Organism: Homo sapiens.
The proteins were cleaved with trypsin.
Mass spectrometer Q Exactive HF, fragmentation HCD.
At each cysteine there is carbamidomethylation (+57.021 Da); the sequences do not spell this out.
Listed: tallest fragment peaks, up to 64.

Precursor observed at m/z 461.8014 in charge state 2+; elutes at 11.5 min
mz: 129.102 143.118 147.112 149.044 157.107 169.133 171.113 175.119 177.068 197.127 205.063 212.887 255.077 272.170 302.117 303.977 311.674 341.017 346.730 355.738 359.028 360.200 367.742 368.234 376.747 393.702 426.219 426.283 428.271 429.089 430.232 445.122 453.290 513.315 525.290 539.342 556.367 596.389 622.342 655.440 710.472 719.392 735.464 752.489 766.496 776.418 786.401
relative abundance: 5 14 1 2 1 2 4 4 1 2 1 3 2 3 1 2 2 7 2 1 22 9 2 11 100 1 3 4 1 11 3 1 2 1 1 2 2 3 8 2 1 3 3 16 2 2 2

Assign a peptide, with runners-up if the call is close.
AVPVKRPR
Assignment confidence: secure

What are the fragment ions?
143.12 = a2, 157.11 = y1-H2O, 169.13 = internal VP-CO, 171.11 = b2, 175.12 = y1, 197.13 = internal VP, 272.17 = y2, 368.23 = y6-NH3^2, 376.75 = y6^2, 426.28 = y7^2, 428.27 = y3, 453.29 = parent-NH3^2, 539.34 = y4-NH3, 556.37 = y4, 655.44 = y5, 735.46 = y6-NH3, 752.49 = y6
Likely interfering peptide: M(+15.99)GPPVGGHR/2 at m/z 462.23, with 205.06 = b2, 302.12 = b3, 426.22 = y4, 525.29 = y5, 622.34 = y6, 719.39 = y7, 776.42 = y8